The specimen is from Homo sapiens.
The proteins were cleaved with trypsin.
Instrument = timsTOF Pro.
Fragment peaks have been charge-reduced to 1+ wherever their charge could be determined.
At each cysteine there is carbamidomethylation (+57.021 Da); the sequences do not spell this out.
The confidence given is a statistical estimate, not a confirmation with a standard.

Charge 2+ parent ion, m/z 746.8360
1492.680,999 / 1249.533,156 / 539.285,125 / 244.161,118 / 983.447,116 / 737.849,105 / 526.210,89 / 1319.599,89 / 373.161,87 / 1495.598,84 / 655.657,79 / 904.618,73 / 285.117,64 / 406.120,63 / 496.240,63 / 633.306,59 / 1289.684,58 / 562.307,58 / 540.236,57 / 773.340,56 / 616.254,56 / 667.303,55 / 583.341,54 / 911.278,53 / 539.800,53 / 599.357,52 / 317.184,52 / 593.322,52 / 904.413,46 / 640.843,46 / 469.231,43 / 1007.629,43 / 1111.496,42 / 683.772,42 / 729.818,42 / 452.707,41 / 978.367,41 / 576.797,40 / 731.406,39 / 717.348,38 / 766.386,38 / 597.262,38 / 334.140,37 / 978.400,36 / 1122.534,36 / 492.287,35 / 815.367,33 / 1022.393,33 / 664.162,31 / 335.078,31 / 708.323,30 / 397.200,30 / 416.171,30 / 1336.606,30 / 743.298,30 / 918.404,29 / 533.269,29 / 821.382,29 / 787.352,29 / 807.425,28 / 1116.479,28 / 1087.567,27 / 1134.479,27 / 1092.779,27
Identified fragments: y(2)+ at 244.161, b(11)-H2O++ at 616.254, y(8)+ at 983.447, b(10)-H2O+ at 1116.479, b(10)+ at 1134.479, b(11)+ at 1249.533, y(11)+ at 1336.606, precursor+ at 1492.680
Candidate sequences: {"GVSEHDFAYQDPK": "90%"}
Formula: C66H93N17O23 | Calculated monoisotopic mass: 1491.6630 Da | Precursor mass error: -3.7 ppm | Share of listed intensity explained: 36% | Cleavages seen: 4 of 12 | Source protein: Plexin-B1 (PLXNB1, O43157) | Protein positions: 1151-1163 | Protein's organism: Homo sapiens | Neutral mass: 1491.657 Da | Stretches of unproven order: G1-V2, S3-H5, D6-Q10, P12-K13